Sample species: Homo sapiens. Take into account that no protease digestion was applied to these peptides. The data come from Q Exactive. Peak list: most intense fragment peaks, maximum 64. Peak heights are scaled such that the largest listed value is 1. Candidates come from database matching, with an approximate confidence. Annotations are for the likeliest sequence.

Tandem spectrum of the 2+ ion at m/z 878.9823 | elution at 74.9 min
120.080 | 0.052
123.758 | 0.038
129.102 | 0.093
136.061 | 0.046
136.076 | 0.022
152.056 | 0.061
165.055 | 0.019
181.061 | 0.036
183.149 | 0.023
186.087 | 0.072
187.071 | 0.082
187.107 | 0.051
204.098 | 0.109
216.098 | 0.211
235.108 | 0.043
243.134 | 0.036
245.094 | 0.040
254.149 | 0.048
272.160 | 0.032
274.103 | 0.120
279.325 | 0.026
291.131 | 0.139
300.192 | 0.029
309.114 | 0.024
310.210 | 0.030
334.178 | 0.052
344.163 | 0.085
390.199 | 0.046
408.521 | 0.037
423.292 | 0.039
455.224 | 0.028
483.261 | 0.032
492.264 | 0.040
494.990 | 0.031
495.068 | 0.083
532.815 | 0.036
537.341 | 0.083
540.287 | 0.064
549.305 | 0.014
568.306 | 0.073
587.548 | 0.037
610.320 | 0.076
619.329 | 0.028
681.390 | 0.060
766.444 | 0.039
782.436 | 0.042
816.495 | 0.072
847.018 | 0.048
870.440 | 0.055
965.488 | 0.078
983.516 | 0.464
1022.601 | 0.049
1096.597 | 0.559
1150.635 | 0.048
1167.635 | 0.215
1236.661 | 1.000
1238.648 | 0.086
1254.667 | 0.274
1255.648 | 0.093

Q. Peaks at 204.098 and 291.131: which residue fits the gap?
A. The difference is 87.033, which corresponds to serine (S), residue mass 87.032.

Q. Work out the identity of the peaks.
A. 204.098 -> y2 +QG | 291.131 -> y3 +S | 390.199 -> y4 +V | 310.210 -> b3 +LPV | 568.306 -> b6 +GSN | 681.390 -> b7 +L | 782.436 -> b8 +T | 983.516 -> b10 +SN | 1096.597 -> b11 +L | 1167.635 -> b12 +A | 1254.667 -> b13 +S | 186.087 -> y2-H2O | 187.071 -> y2-NH3 | 274.103 -> y3-NH3 | 965.488 -> b10-H2O | 1236.661 -> b13-H2O | 183.149 -> a2 | 187.107 -> int(VS) | 216.098 -> int(SQ) | 254.149 -> int(PVG) | 272.160 -> int(LAS) | 300.192 -> int(SLV) | 455.224 -> int(PVGSN)

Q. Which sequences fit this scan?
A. LPVGSNLTSNLASLVSQG 99%

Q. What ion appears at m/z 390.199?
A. The ion y4 accounts for m/z 390.199: the last 4 residues (VSQG), charge 1+.

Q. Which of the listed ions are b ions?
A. b3, b6, b7, b8, b10, b11, b12 and b13.